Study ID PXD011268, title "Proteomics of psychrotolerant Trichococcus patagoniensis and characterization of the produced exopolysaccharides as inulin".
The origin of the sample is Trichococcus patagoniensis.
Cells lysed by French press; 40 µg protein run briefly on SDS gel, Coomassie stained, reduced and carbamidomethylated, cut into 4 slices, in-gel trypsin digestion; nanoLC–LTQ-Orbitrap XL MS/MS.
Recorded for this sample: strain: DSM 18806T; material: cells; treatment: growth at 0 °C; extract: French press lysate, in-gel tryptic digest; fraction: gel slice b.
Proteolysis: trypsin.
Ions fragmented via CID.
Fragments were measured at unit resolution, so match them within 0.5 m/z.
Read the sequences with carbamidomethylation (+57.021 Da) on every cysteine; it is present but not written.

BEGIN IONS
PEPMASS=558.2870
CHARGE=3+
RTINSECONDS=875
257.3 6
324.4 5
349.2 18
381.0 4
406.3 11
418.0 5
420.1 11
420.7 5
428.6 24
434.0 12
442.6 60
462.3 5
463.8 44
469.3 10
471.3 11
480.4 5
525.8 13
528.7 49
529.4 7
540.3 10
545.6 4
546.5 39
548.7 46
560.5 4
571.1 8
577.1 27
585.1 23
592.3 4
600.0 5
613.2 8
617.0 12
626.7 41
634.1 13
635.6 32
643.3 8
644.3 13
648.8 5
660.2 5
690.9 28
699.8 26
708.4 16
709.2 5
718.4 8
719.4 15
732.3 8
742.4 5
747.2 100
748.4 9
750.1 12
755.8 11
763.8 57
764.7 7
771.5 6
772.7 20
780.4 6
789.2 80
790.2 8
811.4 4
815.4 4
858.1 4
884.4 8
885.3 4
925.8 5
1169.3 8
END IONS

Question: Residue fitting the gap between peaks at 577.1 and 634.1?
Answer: Taking the difference yields 57.0, in agreement with glycine (G), residue mass 57.0.

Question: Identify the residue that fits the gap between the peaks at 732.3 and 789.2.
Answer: A residue mass of 57.0, that of glycine (G), matches the observed gap of 56.9.

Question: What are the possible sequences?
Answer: GYRAEGIHGDLTQQK
Assignment confidence: confident

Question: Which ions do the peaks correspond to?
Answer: {"a4+": 420.1, "b8++": 442.6, "y8++": 463.8, "b9++": 471.3, "b10++": 528.7, "y10++": 548.7, "b5+": 577.1, "b11++": 585.1, "y11++": 613.2, "b6-NH3+ or y5+": 617.0, "b12-H2O++": 626.7, "b6+": 634.1, "b12++": 635.6, "y12++": 648.8, "b13-H2O++": 690.9, "b13++": 699.8, "y6+": 732.3, "b7+": 747.2, "b7+ isotope": 748.4, "b14++": 763.8, "y7+": 789.2, "y7+ isotope": 790.2, "b8+": 884.4, "b8+ isotope": 885.3, "b11+": 1169.3}

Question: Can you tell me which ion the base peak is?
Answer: Peak at m/z 747.2, assigned b7+: the first 7 residues (GYRAEGI), charge 1+.